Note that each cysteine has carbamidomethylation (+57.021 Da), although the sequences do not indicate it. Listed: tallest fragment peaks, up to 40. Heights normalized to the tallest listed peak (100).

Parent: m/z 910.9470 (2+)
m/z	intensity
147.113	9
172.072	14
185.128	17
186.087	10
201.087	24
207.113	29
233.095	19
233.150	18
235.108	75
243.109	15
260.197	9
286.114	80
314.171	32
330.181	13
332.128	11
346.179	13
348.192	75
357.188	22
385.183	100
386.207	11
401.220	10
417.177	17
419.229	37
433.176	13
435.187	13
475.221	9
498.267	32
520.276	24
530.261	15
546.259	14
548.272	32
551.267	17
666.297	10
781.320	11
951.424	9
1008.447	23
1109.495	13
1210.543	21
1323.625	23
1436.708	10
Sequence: (carb)-GANVILTTGGIDDMCLK
Confidence in the match: 0.99
Modifications: carbamylation on the N-terminus | Formula: C75H129N21O27S2 | Error: -0.8 ppm | Cleavages seen: 13 of 16 | Protein match: T-complex protein 1 subunit alpha (TCP1, P17987) | Position in protein: 282-298 | Observed mass: 1819.879 Da
Interpreted peaks: 147.113 = y1 | 260.197 = y2 | 551.267 = y4 | 666.297 = y5 | 781.320 = y6 | 951.424 = y8 | 1008.447 = y9 | 1109.495 = y10 | 1210.543 = y11 | 1323.625 = y12 | 1436.708 = y13 | 172.072 = b2 | 286.114 = b3 | 385.183 = b4 | 498.267 = b5 | 357.188 = a4 | 186.087 = AN internal

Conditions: Species sampled: Homo sapiens. Recorded for this sample: clinical group: histologically normal; time: adult; material: monocytes; extract: basic reversed-phase peptide fractionation; method: basic reversed-phase fractionation, LTQ Orbitrap Elite; fraction: 14. Fragmentation used: HCD.